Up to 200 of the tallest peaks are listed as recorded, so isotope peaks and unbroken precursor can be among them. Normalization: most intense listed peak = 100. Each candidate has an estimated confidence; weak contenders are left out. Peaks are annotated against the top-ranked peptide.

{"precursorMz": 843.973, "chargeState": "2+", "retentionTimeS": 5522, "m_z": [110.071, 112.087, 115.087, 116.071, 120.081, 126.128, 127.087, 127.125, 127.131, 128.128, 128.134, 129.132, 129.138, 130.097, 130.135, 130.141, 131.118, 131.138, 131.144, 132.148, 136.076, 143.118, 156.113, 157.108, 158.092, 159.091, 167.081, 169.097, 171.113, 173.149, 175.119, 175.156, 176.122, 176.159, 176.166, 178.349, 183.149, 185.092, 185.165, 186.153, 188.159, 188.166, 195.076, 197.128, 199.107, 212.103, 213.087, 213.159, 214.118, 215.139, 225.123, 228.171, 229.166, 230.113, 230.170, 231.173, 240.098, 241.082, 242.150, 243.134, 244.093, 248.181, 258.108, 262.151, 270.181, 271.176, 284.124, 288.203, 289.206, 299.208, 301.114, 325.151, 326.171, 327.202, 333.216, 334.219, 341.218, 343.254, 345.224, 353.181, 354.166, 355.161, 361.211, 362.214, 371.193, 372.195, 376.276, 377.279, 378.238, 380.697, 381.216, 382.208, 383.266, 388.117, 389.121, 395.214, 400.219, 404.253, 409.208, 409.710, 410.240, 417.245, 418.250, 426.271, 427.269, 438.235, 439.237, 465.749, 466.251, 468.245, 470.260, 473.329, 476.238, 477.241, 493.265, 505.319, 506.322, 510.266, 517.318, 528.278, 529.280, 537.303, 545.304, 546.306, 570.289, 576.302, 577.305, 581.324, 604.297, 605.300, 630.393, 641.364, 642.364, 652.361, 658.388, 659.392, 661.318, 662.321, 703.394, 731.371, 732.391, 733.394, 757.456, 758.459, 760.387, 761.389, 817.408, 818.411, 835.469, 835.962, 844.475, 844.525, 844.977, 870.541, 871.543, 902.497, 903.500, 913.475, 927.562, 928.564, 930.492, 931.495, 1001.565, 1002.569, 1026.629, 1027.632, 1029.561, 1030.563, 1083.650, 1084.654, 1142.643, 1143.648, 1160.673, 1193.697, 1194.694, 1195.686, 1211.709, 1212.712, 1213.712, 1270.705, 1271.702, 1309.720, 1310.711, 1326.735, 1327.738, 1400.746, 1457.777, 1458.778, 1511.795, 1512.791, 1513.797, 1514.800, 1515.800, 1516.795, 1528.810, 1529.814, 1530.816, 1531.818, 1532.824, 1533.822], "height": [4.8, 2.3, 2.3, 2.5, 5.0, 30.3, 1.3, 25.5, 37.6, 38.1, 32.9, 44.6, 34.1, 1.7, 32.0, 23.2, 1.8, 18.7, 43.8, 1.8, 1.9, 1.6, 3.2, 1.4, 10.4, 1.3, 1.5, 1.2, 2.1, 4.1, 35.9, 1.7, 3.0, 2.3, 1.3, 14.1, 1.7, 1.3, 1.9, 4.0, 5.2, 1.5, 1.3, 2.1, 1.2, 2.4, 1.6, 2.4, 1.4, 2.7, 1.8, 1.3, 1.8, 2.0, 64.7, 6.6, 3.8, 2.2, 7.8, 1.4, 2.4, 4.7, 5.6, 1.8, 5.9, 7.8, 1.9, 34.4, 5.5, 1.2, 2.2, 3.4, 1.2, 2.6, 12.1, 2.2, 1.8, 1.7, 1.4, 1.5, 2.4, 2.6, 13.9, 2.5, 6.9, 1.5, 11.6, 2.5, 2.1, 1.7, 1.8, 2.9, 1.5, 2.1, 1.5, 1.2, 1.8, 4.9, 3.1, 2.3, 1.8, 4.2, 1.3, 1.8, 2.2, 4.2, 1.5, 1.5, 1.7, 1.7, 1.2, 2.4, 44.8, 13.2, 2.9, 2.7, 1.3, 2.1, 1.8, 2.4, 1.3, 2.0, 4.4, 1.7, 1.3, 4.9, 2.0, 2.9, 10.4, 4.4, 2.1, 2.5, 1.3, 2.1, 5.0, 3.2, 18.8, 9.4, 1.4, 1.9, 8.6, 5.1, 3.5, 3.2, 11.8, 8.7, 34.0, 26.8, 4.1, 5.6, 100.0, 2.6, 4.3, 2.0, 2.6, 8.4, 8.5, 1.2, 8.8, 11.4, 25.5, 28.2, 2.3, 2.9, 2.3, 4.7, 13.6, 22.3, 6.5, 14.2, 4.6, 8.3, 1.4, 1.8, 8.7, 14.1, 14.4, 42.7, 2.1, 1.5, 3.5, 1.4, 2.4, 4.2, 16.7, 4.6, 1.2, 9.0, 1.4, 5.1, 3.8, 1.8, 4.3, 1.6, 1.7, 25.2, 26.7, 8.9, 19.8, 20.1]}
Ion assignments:
mz,ion
175.119,y1
288.203,y2
417.245,y3
545.304,y4
658.388,y5
757.456,y6
870.541,y7
927.562,y8
1026.629,y9
1083.650,y10
1211.709,y11
1326.735,y12
361.211,b1
476.238,b2
604.297,b3
661.318,b4
760.387,b5
817.408,b6
930.492,b7
1029.561,b8
1142.643,b9
1270.705,b10
157.108,y1-18
158.092,y1-17
271.176,y2-17
400.219,y3-17
528.278,y4-17
641.364,y5-17
1193.697,y11-18
1194.694,y11-17
1309.720,y12-17
333.216,a1
576.302,a3
732.391,a5
902.497,a7
1001.565,a8
835.469,precursor-17^2+
143.118,GL-28 internal
171.113,GL internal
185.165,LV-28 internal
213.159,LV internal
214.118,GVG internal
215.139,EL-28 internal
225.123,EL-18 internal
230.113,QE-28 internal
240.098,QE-18 internal
242.150,LQ internal
243.134,EL internal
244.093,DQ internal
258.108,QE internal
270.181,VGL internal
301.114,DQG internal
327.202,GVGL internal
341.218,VLQ internal
353.181,LQE-18 internal
371.193,LQE internal
383.266,GLVL internal
470.260,VLQE internal
112.087,R-17 immonium
230.170,intact tag
126.128,reporter ion
127.125,reporter ion
127.131,reporter ion
128.128,reporter ion
128.134,reporter ion
129.132,reporter ion
129.138,reporter ion
130.135,reporter ion
130.141,reporter ion
131.138,reporter ion
131.144,reporter ion
132.148,reporter ion isotope
176.122,y1 isotope
231.173,intact tag isotope
289.206,y2 isotope
334.219,a1 isotope
362.214,b1 isotope
372.195,LQE internal isotope
418.250,y3 isotope
477.241,b2 isotope
529.280,y4-17 isotope
546.306,y4 isotope
577.305,a3 isotope
605.300,b3 isotope
642.364,y5-17 isotope
659.392,y5 isotope
662.321,b4 isotope
733.394,a5 isotope
758.459,y6 isotope
761.389,b5 isotope
818.411,b6 isotope
903.500,a7 isotope
931.495,b7 isotope
Rank 1: (tmt)-MDQGVGLVLQELR (near certain)
Formula: C70[13C]4H128N19[15N]O22S | Monoisotopic mass: 1685.9337 Da | Bond coverage: 12 of 12 | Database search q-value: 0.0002 | Neutral mass: 1685.931 Da | Order not fixed by the main ion series: none

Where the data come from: Organisms in this study: Homo sapiens and Mus musculus. Recorded for this sample: material: patient-derived xenograft tumor; clinical group: ER-positive breast cancer; fraction: 05. Digestion: trypsin. The instrument was LTQ Orbitrap, and the fragmentation method was HCD.